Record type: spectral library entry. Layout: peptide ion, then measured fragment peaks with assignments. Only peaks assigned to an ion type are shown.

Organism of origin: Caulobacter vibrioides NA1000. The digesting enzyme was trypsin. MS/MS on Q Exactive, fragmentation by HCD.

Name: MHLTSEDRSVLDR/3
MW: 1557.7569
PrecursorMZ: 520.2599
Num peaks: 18
110.071 216 H immonium
175.119 297 y(1)
187.107 167 internal SV
223.155 69 internal HL-CO
241.111 118 a(2)
251.150 97 internal HL
269.106 589 b(2)
373.219 158 y(6)²⁺
382.189 125 b(3)
430.732 121 y(7)²⁺
476.579 360 y(12)³⁺
514.586 31 precursor-NH3³⁺
538.768 63 y(9)²⁺
580.291 49 y(10)-H2O²⁺
589.292 444 y(10)²⁺
636.832 66 y(11)-H2O²⁺
645.835 999 y(11)²⁺
714.365 206 y(12)²⁺
P(correct): 0.99

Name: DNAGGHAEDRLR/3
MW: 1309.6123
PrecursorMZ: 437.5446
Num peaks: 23
110.072 304 H immonium
158.093 76 y(1)-NH3
175.119 300 y(1)
202.082 146 a(2)
212.067 162 b(2)-H2O
213.051 169 b(2)-NH3
222.656 99 y(3)²⁺
230.077 566 b(2)
280.169 283 y(4)²⁺
323.145 54 internal AGGH
337.509 65 y(9)³⁺
361.188 125 y(10)³⁺
380.210 155 y(6)²⁺
431.870 278 precursor-NH3³⁺
444.304 122 y(3)
448.738 174 y(7)²⁺
477.250 381 y(8)²⁺
497.248 82 y(9)-NH3²⁺
505.760 999 y(9)²⁺
532.770 89 y(10)-NH3²⁺
541.278 817 y(10)²⁺
589.785 57 y(11)-NH3²⁺
598.298 57 y(11)²⁺
P(correct): 0.99

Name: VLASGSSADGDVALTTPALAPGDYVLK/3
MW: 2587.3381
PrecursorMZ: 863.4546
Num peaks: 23
185.128 34 internal LA
185.165 250 a(2)
213.159 270 b(2)
270.143 36 internal TPA
282.181 161 internal PAL
284.196 98 b(3)
353.218 128 b(4)-H2O
371.229 36 b(4)
522.326 90 y(4)
532.240 110 internal PGDYV
572.322 185 y(11)²⁺
773.425 36 y(7)-H2O
791.429 858 y(7)
960.424 204 b(11)
975.564 165 y(9)
1041.479 95 b(12)-H2O
1046.573 98 y(10)
1059.496 150 b(12)
1112.514 46 b(13)-H2O
1130.533 199 b(13)
1143.642 999 y(11)
1244.679 120 y(12)
1345.738 47 y(13)
P(correct): 0.99